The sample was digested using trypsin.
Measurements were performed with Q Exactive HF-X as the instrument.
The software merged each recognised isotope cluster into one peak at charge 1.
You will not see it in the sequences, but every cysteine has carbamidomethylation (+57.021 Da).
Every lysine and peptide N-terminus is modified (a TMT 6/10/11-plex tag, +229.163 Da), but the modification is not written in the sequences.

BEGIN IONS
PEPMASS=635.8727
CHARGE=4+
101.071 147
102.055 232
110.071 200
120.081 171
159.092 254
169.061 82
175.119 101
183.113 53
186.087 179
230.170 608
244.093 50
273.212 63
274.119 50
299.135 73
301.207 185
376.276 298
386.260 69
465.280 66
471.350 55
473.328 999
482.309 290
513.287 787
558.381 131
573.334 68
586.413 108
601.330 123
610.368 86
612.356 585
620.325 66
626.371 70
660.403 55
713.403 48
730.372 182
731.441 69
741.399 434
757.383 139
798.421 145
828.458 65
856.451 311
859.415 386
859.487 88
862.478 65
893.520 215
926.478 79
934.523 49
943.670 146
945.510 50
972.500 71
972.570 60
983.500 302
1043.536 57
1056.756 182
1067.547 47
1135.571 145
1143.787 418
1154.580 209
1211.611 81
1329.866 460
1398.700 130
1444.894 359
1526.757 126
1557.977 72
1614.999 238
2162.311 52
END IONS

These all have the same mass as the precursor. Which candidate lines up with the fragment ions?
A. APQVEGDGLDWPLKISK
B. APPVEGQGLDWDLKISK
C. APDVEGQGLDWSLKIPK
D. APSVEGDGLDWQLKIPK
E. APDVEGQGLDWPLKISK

The answer is C. Matches among the b and y ions: 11 for A, 2 for B, 18 for C, 7 for D and 15 for E.

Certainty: 99%
Labelled peaks: immonium Q at 101.071, immonium E at 102.055, immonium W at 159.092, int(GQ) at 186.087, whole tag at 230.170, a_1 at 273.212, int(WS) at 274.119, b_1 at 301.207, y_1 at 376.276, int(LK) at 471.350, y_2 at 473.328, b_3 at 513.287, int(SLK) at 558.381, y_3 at 586.413, b_4 at 612.356, a_5 at 713.403, b_5 at 741.399, b_6 at 798.421, b_7 at 926.478, y_4 at 943.670, b_8 at 983.500, y_5 at 1056.756, y_6 at 1143.787, b_10 at 1211.611, y_7 at 1329.866, y_8 at 1444.894, y_9 at 1557.977, y_10 at 1614.999